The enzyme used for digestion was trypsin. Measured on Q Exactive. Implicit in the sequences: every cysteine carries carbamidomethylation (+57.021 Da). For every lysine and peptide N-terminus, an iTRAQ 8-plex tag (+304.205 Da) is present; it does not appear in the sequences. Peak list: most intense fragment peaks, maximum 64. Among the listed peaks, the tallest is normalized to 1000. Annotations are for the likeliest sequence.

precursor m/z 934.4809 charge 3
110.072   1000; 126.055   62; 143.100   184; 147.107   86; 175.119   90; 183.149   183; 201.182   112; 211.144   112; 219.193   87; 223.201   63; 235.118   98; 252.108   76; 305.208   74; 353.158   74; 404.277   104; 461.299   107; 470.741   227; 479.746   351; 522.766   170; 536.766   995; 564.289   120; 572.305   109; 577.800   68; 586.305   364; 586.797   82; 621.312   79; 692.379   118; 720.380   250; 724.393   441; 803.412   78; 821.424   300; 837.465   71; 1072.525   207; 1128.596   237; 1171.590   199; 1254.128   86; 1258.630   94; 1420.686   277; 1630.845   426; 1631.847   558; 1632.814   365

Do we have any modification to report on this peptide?
No modifications to list.

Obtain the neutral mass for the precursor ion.
Applying (m/z − 1.00728) × 3 yields 2800.421 Da.

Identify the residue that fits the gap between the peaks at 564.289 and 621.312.
gap=57.023; residue=glycine (G); residue mass=57.021

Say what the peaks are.
175.119: y(1)
724.393: y(6)
837.465: y(7)
1128.596: y(10)
1420.686: y(12)
1630.845: y(14)
564.289: b(3)
621.312: b(4)
720.380: b(5)
821.424: b(6)
479.746: b(7)(2+)
1072.525: b(8)
536.766: b(8)(2+)
1171.590: b(9)
586.305: b(9)(2+)
803.412: b(6)-H2O
470.741: b(7)-H2O(2+)
577.800: b(9)-NH3(2+)
183.149: PI-CO internal
211.144: PI internal
235.118: PH internal
252.108: HN internal
110.072: imm. H
305.208: cleaved tag
1631.847: y(14) 13C

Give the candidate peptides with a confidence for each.
SGDGVTHNVPIYEGYALPHAIMR
Estimated confidence: 99%

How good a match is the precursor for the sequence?
The calculated m/z comes out at 934.4831, for an error of -2.3 ppm.

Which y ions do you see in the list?
y1, y6, y7, y10, y12 and y14.

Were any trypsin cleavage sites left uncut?
Zero.

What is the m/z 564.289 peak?
Ion b(3) is the peak at m/z 564.289: the first 3 residues (SGD), charge 1+.